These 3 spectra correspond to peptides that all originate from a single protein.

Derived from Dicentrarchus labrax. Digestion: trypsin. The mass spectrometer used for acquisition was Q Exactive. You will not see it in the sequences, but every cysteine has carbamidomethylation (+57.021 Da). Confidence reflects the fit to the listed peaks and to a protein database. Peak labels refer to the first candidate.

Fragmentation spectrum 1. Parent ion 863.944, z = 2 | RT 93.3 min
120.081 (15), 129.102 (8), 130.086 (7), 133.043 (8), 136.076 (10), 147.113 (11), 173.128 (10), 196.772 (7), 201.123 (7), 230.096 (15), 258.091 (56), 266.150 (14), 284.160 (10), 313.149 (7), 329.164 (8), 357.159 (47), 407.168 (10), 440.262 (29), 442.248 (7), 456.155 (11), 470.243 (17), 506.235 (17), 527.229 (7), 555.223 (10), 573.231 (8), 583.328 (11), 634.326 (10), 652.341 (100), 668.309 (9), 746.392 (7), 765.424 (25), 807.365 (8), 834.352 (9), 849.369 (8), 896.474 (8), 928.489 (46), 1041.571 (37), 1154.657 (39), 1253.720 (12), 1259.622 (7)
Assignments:
129.10  y1-H2O
130.09  y1-NH3
133.04  C(cam) immonium
136.08  Y immonium
147.11  y1
230.10  internal-PC-CO
258.09  internal-PC
357.16  internal-PCV
407.17  internal-PDGH
440.26  y4
456.16  b4-H2O
470.24  internal-PCVL
506.24  internal-PDGHV
555.22  b5-H2O
573.23  b5
583.33  internal-PCVLL
634.33  y6-H2O
652.34  y6
668.31  b6-H2O
746.39  internal-PCVLLY
765.42  y7
928.49  y8
1041.57  y9
1154.66  y10
1253.72  y11
First choice: ESPCVLLYIPDGHVK
Reliability: high, 99%

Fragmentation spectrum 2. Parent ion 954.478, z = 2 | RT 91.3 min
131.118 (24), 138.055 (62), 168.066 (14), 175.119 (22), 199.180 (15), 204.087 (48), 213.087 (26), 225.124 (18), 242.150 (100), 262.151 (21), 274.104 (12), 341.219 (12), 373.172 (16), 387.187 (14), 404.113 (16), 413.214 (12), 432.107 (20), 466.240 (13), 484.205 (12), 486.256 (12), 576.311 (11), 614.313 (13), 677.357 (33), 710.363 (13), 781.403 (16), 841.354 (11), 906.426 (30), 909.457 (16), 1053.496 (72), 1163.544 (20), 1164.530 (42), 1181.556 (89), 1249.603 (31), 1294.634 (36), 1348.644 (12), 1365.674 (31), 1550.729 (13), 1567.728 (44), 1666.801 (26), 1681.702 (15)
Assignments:
175.12  y1
225.12  b2-NH3
242.15  b2
262.15  y2
274.10  internal-SDA
341.22  b3
373.17  internal-VSDA
387.19  internal-SDAI
576.31  y5
614.31  b6
677.36  y6
906.43  y8
1053.50  y9
1163.54  y10-H2O
1164.53  y10-NH3
1181.56  y10
1294.63  y11
1348.64  y12-NH3
1365.67  y12
1567.73  y14
1666.80  y15
First choice: LQVSDAIQFNDTNSISR
Reliability: high, 99%

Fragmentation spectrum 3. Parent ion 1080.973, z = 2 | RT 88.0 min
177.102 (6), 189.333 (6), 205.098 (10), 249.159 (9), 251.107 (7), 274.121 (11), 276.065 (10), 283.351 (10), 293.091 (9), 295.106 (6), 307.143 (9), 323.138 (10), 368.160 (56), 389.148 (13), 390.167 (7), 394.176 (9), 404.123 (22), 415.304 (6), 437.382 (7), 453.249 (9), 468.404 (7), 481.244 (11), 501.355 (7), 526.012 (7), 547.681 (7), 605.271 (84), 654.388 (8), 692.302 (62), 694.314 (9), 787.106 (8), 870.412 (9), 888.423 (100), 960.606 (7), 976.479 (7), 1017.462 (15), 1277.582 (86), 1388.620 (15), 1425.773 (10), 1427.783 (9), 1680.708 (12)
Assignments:
177.10  a2
205.10  b2
274.12  internal-IC
276.07  internal-CD
307.14  y2
368.16  b3
389.15  internal-ICD
390.17  internal-PYE
394.18  y3
404.12  internal-CDQ
453.25  a4
481.24  b4
605.27  y5
692.30  y6
694.31  y12-H2O++
870.41  y8-H2O
888.42  y8
1017.46  y9
1277.58  y11
1388.62  y12-NH3
1680.71  y14
First choice: GFYICDQPYEPVSPNSCK
Reliability: high, 99%

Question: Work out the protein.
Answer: Bifunctional glutamate/proline--tRNA ligase (eprs1, A0A8C4NRT5).